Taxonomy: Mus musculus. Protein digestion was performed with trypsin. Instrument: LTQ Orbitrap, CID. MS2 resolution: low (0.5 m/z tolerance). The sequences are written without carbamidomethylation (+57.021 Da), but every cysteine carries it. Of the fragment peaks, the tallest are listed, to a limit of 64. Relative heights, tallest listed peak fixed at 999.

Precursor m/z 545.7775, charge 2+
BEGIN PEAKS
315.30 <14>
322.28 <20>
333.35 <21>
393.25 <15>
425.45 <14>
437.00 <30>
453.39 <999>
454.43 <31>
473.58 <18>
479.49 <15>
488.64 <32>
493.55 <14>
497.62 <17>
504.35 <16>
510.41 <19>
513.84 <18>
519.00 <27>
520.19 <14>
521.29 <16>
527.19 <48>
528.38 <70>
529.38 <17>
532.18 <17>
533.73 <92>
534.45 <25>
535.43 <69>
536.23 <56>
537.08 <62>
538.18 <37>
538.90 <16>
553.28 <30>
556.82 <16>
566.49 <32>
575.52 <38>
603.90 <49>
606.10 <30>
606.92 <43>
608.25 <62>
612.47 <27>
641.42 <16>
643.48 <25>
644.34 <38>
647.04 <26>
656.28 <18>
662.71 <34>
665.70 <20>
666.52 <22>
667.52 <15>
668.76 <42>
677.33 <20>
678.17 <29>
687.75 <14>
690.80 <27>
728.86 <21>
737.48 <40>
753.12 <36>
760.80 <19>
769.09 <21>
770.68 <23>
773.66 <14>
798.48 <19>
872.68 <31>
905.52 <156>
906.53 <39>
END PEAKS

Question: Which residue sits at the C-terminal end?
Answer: R, that is, arginine.

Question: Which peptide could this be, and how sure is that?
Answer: NAPAALCAFR (0.99)

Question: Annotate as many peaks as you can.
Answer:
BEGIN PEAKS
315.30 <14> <unassigned>
322.28 <20> <unassigned>
333.35 <21> <unassigned>
393.25 <15> <unassigned>
425.45 <14> <unassigned>
437.00 <30> <unassigned>
453.39 <999> <y8 2+>
454.43 <31> <unassigned>
473.58 <18> <unassigned>
479.49 <15> <unassigned>
488.64 <32> <unassigned>
493.55 <14> <unassigned>
497.62 <17> <unassigned>
504.35 <16> <unassigned>
510.41 <19> <unassigned>
513.84 <18> <unassigned>
519.00 <27> <unassigned>
520.19 <14> <unassigned>
521.29 <16> <unassigned>
527.19 <48> <unassigned>
528.38 <70> <unassigned>
529.38 <17> <unassigned>
532.18 <17> <unassigned>
533.73 <92> <unassigned>
534.45 <25> <unassigned>
535.43 <69> <unassigned>
536.23 <56> <unassigned>
537.08 <62> <unassigned>
538.18 <37> <unassigned>
538.90 <16> <unassigned>
553.28 <30> <y4>
556.82 <16> <unassigned>
566.49 <32> <unassigned>
575.52 <38> <unassigned>
603.90 <49> <unassigned>
606.10 <30> <unassigned>
606.92 <43> <unassigned>
608.25 <62> <unassigned>
612.47 <27> <unassigned>
641.42 <16> <unassigned>
643.48 <25> <unassigned>
644.34 <38> <unassigned>
647.04 <26> <unassigned>
656.28 <18> <unassigned>
662.71 <34> <unassigned>
665.70 <20> <unassigned>
666.52 <22> <unassigned>
667.52 <15> <unassigned>
668.76 <42> <unassigned>
677.33 <20> <unassigned>
678.17 <29> <unassigned>
687.75 <14> <unassigned>
690.80 <27> <unassigned>
728.86 <21> <unassigned>
737.48 <40> <y6>
753.12 <36> <unassigned>
760.80 <19> <unassigned>
769.09 <21> <unassigned>
770.68 <23> <unassigned>
773.66 <14> <unassigned>
798.48 <19> <unassigned>
872.68 <31> <unassigned>
905.52 <156> <y8>
906.53 <39> <y8 isotope>
END PEAKS